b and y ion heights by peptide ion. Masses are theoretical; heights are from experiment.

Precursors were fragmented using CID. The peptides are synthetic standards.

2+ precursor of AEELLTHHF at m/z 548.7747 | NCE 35
166.086;8 y1
201.087;45 b2
271.130;3 y4++
303.145;39 y2
327.672;7 y5++
330.130;56 b3
384.214;47 y6++
397.706;6 b7++
440.204;100 y3
443.214;39 b4
448.735;66 y7++
466.235;68 b8++
513.256;36 y8++
541.252;87 y4
556.298;4 b5
654.336;84 y5
657.345;7 b6
767.420;44 y6
794.404;10 b7
896.462;43 y7
931.463;21 b8
1025.505;1 y8

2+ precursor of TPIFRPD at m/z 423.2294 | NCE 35
134.045;1 y1
199.108;11 b2
231.098;6 y2
267.637;1 y4++
312.192;11 b3
324.179;25 y5++
356.711;1 b6++
372.706;100 y6++
387.199;13 y3
459.260;2 b4
534.267;47 y4
615.361;6 b5
647.351;46 y5
712.414;1 b6
744.404;4 y6

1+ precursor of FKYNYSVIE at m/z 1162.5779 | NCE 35
360.213;1 y3
439.234;2 b3
447.245;1 y4
553.277;3 b4
610.308;3 y5
716.340;18 b5
724.351;2 y6
803.372;10 b6
887.415;2 y7
902.441;76 b7
1015.509;100 y8
1015.525;100 b8